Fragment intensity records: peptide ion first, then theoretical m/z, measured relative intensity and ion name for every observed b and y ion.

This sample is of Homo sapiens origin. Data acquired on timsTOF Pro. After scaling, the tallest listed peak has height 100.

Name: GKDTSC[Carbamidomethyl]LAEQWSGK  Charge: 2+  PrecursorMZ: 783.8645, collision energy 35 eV
186.124;90 = b(2)
291.166;44 = y(3)
301.151;76 = b(3)
402.198;45 = b(4)
477.246;76 = y(4)
489.230;75 = b(5)
605.304;100 = y(5)
734.347;15 = y(6)
762.345;11 = b(7)
805.384;52 = y(7)
833.382;76 = b(8)
918.468;49 = y(8)
962.425;11 = b(9)
1078.499;61 = y(9)
1090.483;26 = b(10)
1165.531;50 = y(10)
1266.578;26 = y(11)
1363.595;12 = b(12)
1381.605;44 = y(12)

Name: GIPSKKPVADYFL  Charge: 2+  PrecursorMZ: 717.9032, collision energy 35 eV
279.170;49 = y(2)
611.388;43 = b(6)
708.440;100 = b(7)
824.419;92 = y(7)
993.573;38 = b(10)
1156.636;51 = b(11)
1167.641;36 = y(10)

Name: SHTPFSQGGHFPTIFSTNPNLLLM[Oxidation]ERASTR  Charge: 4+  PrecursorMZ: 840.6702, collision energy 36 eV
363.199;83 = y(3)
423.199;31 = b(4)
570.267;8 = b(5)
660.359;64 = y(11)²⁺
821.394;54 = b(15)²⁺
933.481;47 = y(16)²⁺
972.455;9 = b(18)²⁺
979.499;100 = y(8)
990.023;80 = y(17)²⁺
1040.546;91 = y(18)²⁺
1078.003;48 = b(20)²⁺
1089.073;48 = y(19)²⁺
1469.237;21 = y(26)²⁺

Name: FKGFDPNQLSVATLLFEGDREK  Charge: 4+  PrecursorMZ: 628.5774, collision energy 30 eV
432.257;24 = y(3)
480.261;28 = b(4)
524.267;63 = b(9)²⁺
553.796;50 = y(9)²⁺
567.783;47 = b(10)²⁺
595.287;40 = b(5)
604.305;38 = y(5)
604.320;56 = y(10)²⁺
617.317;59 = b(11)²⁺
639.838;100 = y(11)²⁺
689.372;52 = y(12)²⁺
732.888;50 = y(13)²⁺
733.348;29 = y(6)
880.416;68 = y(7)
993.500;45 = y(8)
1047.526;23 = b(9)
1106.584;33 = y(9)
1207.632;32 = y(10)
1278.669;9 = y(11)

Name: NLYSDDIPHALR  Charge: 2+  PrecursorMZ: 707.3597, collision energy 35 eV
288.203;55 = y(2)
359.240;6 = y(3)
391.198;72 = b(3)
478.230;23 = b(4)
496.299;32 = y(4)
593.257;11 = b(5)
593.352;100 = y(5)
706.436;28 = y(6)
708.284;25 = b(6)
821.368;24 = b(7)
821.463;28 = y(7)
936.490;25 = y(8)
1023.522;92 = y(9)
1126.516;24 = b(10)
1186.585;66 = y(10)
1239.600;28 = b(11)

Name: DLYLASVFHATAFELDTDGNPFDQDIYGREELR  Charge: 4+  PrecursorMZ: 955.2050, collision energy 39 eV
229.118;26 = b(2)
288.203;66 = y(2)
392.182;100 = b(3)
417.246;24 = y(3)
461.741;65 = y(7)²⁺
505.266;53 = b(4)
559.287;63 = b(10)²⁺
575.796;55 = y(9)²⁺
576.303;30 = b(5)
609.811;62 = b(11)²⁺
639.826;55 = y(10)²⁺
645.330;38 = b(12)²⁺
663.335;41 = b(6)
718.864;61 = b(13)²⁺
762.403;42 = b(7)
783.385;24 = b(14)²⁺
819.400;34 = y(13)²⁺
876.421;40 = y(14)²⁺
904.932;65 = y(15)²⁺
947.965;48 = b(17)²⁺
962.445;40 = y(16)²⁺
1005.478;45 = b(18)²⁺
1012.969;72 = y(17)²⁺
1033.989;48 = b(19)²⁺
1070.483;55 = y(18)²⁺
1117.568;8 = b(10)
1127.025;44 = y(19)²⁺
1191.546;77 = y(20)²⁺
1218.615;25 = b(11)
1265.080;33 = y(21)²⁺
1289.652;39 = b(12)
1300.599;57 = y(22)²⁺
1386.641;36 = y(24)²⁺
1436.721;37 = b(13)
1565.763;8 = b(14)

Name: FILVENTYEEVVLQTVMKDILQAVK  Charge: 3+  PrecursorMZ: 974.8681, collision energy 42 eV
261.160;29 = b(2)
317.218;34 = y(3)
374.244;100 = b(3)
445.277;16 = y(4)
473.312;35 = b(4)
523.307;22 = y(9)²⁺
558.361;16 = y(5)
602.355;13 = b(5)
671.445;19 = y(6)
687.395;35 = y(12)²⁺
743.937;19 = y(13)²⁺
786.472;5 = y(7)
817.445;8 = b(7)
907.526;14 = y(16)²⁺
972.048;23 = y(17)²⁺
980.509;4 = b(8)
1045.607;4 = y(9)
1053.579;10 = y(18)²⁺
1104.103;19 = y(19)²⁺
1144.676;13 = y(10)
1161.125;23 = y(20)²⁺
1225.646;13 = y(21)²⁺
1238.594;42 = b(10)
1275.180;42 = y(22)²⁺
1331.722;22 = y(23)²⁺
1585.935;4 = y(14)
1677.873;9 = b(14)

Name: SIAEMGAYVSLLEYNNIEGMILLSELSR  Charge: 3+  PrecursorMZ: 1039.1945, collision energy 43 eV
262.151;100 = y(2)
375.235;50 = y(3)
504.278;66 = y(4)
591.310;16 = y(5)
660.302;72 = b(7)
704.394;45 = y(6)
817.478;66 = y(7)
922.434;16 = b(9)
930.562;14 = y(8)
1235.634;42 = b(12)
1247.666;61 = y(11)

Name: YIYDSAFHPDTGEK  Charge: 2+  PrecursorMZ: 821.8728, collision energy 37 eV
277.155;97 = b(2)
434.225;100 = y(4)
440.218;58 = b(3)
549.251;14 = y(5)
646.304;42 = y(6)
783.363;32 = y(7)
860.383;74 = b(7)
1001.469;63 = y(9)
1088.501;12 = y(10)
1203.528;12 = y(11)
1209.521;30 = b(10)
1366.591;56 = y(12)
1367.590;27 = b(12)

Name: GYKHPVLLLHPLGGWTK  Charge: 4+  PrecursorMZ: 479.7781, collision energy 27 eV
248.160;27 = y(2)
341.687;62 = b(6)²⁺
379.713;54 = y(7)²⁺
448.243;100 = y(8)²⁺
486.246;27 = b(4)
491.261;26 = y(4)
548.283;11 = y(5)
579.843;54 = b(10)²⁺
617.869;49 = y(11)²⁺
661.367;28 = y(6)
758.420;40 = y(7)
895.478;50 = y(8)
908.535;23 = b(8)
1021.619;50 = b(9)
1158.678;43 = b(10)

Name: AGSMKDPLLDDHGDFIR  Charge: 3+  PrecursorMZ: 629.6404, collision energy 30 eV
372.693;68 = y(6)²⁺
430.206;100 = y(7)²⁺
435.271;25 = y(3)
487.720;68 = y(8)²⁺
550.298;54 = y(4)
590.260;52 = b(6)
607.320;24 = y(5)
640.801;48 = b(12)²⁺
649.330;77 = y(11)²⁺
687.313;65 = b(7)
706.844;40 = y(12)²⁺
744.379;40 = y(6)
770.891;65 = y(13)²⁺
800.359;48 = b(15)²⁺
800.397;27 = b(8)
859.406;68 = y(7)
1028.508;53 = b(10)
1087.517;12 = y(9)
1143.535;42 = b(11)
1200.601;75 = y(10)

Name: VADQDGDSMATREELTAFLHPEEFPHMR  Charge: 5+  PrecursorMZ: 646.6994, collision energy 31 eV
521.742;34 = y(8)²⁺
540.271;19 = y(4)
590.272;42 = y(9)²⁺
687.340;34 = y(5)
806.390;57 = y(13)²⁺
816.382;38 = y(6)
862.932;35 = y(14)²⁺
945.425;42 = y(7)
1042.477;100 = y(8)
1179.536;18 = y(9)
1292.620;21 = y(10)
1505.617;19 = b(14)

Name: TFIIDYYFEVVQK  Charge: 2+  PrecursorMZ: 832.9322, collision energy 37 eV
362.207;61 = b(3)
374.240;58 = y(3)
475.292;36 = b(4)
602.351;46 = y(5)
749.419;14 = y(6)
912.483;61 = y(7)
1075.546;100 = y(8)
1190.573;70 = y(9)
1192.556;36 = b(9)
1303.657;19 = y(10)
1416.741;55 = y(11)

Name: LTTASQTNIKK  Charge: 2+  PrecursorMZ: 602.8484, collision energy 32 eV
603.382;29 = y(5)
818.473;29 = y(7)
889.510;13 = y(8)
990.558;100 = y(9)
1091.605;32 = y(10)